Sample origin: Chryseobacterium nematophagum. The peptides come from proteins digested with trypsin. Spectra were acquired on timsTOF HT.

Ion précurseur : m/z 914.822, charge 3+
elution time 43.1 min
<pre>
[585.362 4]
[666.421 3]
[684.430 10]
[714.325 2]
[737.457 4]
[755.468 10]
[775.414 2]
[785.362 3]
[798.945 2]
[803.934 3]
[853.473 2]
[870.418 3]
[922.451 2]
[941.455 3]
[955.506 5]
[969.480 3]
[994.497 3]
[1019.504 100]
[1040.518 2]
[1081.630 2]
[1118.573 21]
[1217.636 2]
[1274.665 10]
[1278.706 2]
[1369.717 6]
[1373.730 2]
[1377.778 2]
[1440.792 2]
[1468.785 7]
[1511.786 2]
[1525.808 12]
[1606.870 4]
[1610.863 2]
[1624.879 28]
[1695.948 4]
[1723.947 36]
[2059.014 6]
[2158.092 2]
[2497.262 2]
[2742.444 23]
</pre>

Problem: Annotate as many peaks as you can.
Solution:
| m/z | ion |
|---|---|
| 585.36 | b5 |
| 666.42 | b6-18 |
| 684.43 | b6 |
| 737.46 | b7-18 |
| 755.47 | b7 |
| 775.41 | y6 |
| 803.93 | b16-18^2 |
| 853.47 | b17-18^2 |
| 922.45 | y7 |
| 955.51 | y8-64 |
| 994.50 | y18^2 |
| 1019.50 | y8 |
| 1081.63 | b10 |
| 1118.57 | y9 |
| 1217.64 | y10 |
| 1274.67 | y11 |
| 1369.72 | b13 |
| 1373.73 | y12 |
| 1440.79 | a14 |
| 1468.79 | b14 |
| 1525.81 | b15 |
| 1606.87 | b16-18 |
| 1624.88 | b16 |
| 1695.95 | a17 |
| 1723.95 | b17 |
| 2059.01 | y19 |
| 2158.09 | y20 |
| 2497.26 | b23 |
| 2742.44 | p |

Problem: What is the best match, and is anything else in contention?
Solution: EKTLIVAPQTAGC[+57.0215]VGVVPM[+15.9949]QC[+57.0215]LQVK
Probability correct: 0.99